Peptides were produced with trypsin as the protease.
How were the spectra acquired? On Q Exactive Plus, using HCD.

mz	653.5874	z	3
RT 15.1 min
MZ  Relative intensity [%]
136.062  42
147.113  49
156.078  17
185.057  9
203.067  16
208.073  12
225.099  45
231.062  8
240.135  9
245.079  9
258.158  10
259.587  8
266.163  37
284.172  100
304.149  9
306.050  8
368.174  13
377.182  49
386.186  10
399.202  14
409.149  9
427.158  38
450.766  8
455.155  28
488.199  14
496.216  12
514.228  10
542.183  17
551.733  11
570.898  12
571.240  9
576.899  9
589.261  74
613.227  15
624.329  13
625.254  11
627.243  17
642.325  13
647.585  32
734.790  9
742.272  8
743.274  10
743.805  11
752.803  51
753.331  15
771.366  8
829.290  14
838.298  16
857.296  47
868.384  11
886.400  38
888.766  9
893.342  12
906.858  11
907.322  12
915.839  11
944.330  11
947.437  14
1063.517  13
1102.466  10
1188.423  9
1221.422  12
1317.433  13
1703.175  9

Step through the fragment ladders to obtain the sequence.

The 3+ precursor ion, m/z 653.5874, has neutral mass 1957.740 Da.

With water plus a proton (19.018) as the starting point, the y ladder from the C-terminus reads:
y1 147.113: +128.095 = K
y2 284.172: +137.059 = H
y3 399.202: +115.030 = D
y4 514.228: +115.026 = D
y5 642.325: +128.097 = K
y6 771.366: +129.041 = E
y7 886.400: +115.034 = D
y9 1102.466: +216.066 = a mass that would fit D + T, or E + S
Taking the last y ion from MH+ leaves 856.28 = a stretch that the mass alone does not identify

b ions read from the N-terminal end; the starting point is a proton (1.007):
b2 231.062: +230.055 = possibly D + D
b4 455.155: +224.093 = a mass that would fit H + S
b5 542.183: +87.028 = S
b6 613.227: +71.044 = A
b7 742.272: +129.045 = E
b8 857.296: +115.024 = D
b9 944.330: +87.034 = S
b? 1317.433: +373.103 = a stretch that the mass alone does not identify

Joining the ladders at b 944.330 and y 886.400: 129.02 = E

Combined: <gap 230.055><gap 224.093>SAEDSEDEKDDHK. These steps give only the mass of each gap.

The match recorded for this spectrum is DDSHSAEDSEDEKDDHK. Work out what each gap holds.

The gap of 230.055 is DD, calculated 230.054.
The gap of 224.093 is SH, calculated 224.091.
Calculated mass 1957.741 Da; observed 1957.740 Da.

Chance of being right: 99%
Peak identities: 147.11 = y1; 284.17 = y2; 399.20 = y3; 514.23 = y4; 642.33 = y5; 771.37 = y6; 386.19 = y6^2; 886.40 = y7; 1102.47 = y9; 551.73 = y9^2; 752.80 = y13^2; 231.06 = b2; 455.16 = b4; 542.18 = b5; 613.23 = b6; 742.27 = b7; 857.30 = b8; 944.33 = b9; 1317.43 = b12; 838.30 = b15^2; 266.16 = y2-H2O; 496.22 = y4-H2O; 377.18 = y6-H2O^2; 868.38 = y7-H2O; 743.81 = y13-H2O^2; 829.29 = b15-H2O^2; 203.07 = a2; 427.16 = a4; 647.59 = precursor-H2O^3; 225.10 = internal-SH; 245.08 = internal-ED; 488.20 = internal-DEKD